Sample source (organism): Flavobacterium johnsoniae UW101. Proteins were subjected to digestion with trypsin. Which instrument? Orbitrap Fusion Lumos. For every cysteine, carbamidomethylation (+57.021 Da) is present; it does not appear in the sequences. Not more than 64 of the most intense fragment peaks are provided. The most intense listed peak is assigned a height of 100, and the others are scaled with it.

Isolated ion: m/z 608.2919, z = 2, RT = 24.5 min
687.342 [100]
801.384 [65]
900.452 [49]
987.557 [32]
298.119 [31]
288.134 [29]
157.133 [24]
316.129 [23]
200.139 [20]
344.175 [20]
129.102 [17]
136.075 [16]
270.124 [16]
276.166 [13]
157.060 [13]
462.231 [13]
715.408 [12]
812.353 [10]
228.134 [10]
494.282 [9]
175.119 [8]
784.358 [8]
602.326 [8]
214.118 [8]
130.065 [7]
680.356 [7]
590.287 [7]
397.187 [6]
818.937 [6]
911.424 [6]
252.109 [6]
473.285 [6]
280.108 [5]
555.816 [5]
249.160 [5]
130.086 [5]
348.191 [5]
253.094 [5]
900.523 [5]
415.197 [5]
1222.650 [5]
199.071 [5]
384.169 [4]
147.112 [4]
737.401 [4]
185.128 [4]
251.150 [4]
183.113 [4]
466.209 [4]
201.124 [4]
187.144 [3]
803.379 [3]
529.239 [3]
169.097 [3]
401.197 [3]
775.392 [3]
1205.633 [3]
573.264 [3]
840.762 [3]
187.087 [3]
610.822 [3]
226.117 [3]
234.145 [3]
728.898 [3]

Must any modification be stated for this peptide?
None to report.

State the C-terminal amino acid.
R, that is, arginine.

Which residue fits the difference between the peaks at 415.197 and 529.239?
Here the gap is 114.042, a match for asparagine (N) with its residue mass of 114.043.

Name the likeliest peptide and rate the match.
EWVNPQGETR
Estimated confidence: 99%

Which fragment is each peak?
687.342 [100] y6
801.384 [65] y7
900.452 [49] y8
987.557 [32] none
298.119 [31] b2-H2O
288.134 [29] a2
157.133 [24] none
316.129 [23] b2
200.139 [20] none
344.175 [20] y6 2+
129.102 [17] none
136.075 [16] none
270.124 [16] none
276.166 [13] y2
157.060 [13] none
462.231 [13] y4
715.408 [12] none
812.353 [10] none
228.134 [10] none
494.282 [9] none
175.119 [8] y1
784.358 [8] y7-NH3
602.326 [8] none
214.118 [8] internal-VN
130.065 [7] none
680.356 [7] none
590.287 [7] y5
397.187 [6] b3-H2O
818.937 [6] none
911.424 [6] none
252.109 [6] none
473.285 [6] none
280.108 [5] none
555.816 [5] none
249.160 [5] none
130.086 [5] none
348.191 [5] none
253.094 [5] none
900.523 [5] none
415.197 [5] b3
1222.650 [5] none
199.071 [5] none
384.169 [4] none
147.112 [4] none
737.401 [4] none
185.128 [4] none
251.150 [4] none
183.113 [4] none
466.209 [4] none
201.124 [4] none
187.144 [3] none
803.379 [3] none
529.239 [3] b4
169.097 [3] none
401.197 [3] y7 2+
775.392 [3] none
1205.633 [3] none
573.264 [3] y5-NH3
840.762 [3] none
187.087 [3] none
610.822 [3] none
226.117 [3] internal-PQ
234.145 [3] none
728.898 [3] none

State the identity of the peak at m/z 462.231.
Ion y4 is the peak at m/z 462.231: the last 4 residues (GETR), charge 1+.